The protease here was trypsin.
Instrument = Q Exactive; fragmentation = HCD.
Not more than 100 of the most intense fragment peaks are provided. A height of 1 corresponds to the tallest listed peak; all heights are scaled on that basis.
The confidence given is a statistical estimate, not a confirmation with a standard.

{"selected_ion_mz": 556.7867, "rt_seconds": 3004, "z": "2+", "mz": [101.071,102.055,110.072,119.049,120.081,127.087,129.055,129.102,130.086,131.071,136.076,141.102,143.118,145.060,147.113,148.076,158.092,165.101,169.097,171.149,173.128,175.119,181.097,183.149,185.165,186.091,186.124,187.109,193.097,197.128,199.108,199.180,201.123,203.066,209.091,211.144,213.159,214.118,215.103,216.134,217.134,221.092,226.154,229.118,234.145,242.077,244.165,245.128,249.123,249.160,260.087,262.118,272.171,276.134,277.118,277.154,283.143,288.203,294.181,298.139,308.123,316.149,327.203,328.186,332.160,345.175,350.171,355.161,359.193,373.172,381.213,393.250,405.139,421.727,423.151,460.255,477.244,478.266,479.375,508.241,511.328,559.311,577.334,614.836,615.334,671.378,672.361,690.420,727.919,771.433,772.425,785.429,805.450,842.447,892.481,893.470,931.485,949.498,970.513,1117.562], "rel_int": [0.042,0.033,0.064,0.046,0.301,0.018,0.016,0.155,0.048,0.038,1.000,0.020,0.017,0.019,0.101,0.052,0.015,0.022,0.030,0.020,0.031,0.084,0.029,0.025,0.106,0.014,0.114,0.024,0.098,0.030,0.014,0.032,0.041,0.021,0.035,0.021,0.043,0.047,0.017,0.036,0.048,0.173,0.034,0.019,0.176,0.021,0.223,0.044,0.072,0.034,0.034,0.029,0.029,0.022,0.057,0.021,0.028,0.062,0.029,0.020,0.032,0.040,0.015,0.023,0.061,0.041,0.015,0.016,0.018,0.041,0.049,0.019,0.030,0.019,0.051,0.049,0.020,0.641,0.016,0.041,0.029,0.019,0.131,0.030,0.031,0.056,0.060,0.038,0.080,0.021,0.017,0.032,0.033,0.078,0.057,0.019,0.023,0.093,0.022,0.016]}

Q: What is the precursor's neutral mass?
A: Taking the proton mass 1.00728 off the m/z and then multiplying by 2 gives 1111.559 Da.

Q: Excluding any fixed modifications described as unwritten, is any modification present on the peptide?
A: No reportable modification.

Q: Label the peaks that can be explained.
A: 147.113 [y(1)], 234.145 [y(2)], 381.213 [y(3)], 478.266 [y(4)], 577.334 [y(5)], 690.420 [y(6)], 805.450 [y(7)], 892.481 [y(8)], 949.498 [y(9)], 221.092 [b(2)], 308.123 [b(3)], 423.151 [b(4)], 129.102 [y(1)-H2O], 130.086 [y(1)-NH3], 216.134 [y(2)-H2O], 460.255 [y(4)-H2O], 931.485 [y(9)-H2O], 405.139 [b(4)-H2O], 193.097 [a(2)], 145.060 [internal GS], 185.165 [internal IV-CO], 197.128 [internal VP], 201.123 [internal DI-CO], 203.066 [internal SD], 213.159 [internal IV], 217.134 [internal PF-CO], 229.118 [internal DI], 242.077 [internal GSD-H2O], 245.128 [internal PF], 260.087 [internal GSD], 298.139 [internal SDI-H2O], 316.149 [internal SDI], 328.186 [internal DIV], 332.160 [internal PFS], 373.172 [internal GSDI], 120.081 [immonium F], 136.076 [immonium Y]

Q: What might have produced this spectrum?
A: YGSDIVPFSK (0.99)

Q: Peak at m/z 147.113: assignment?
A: It is y(1) at m/z 147.113: the last residue (K), charge 1+.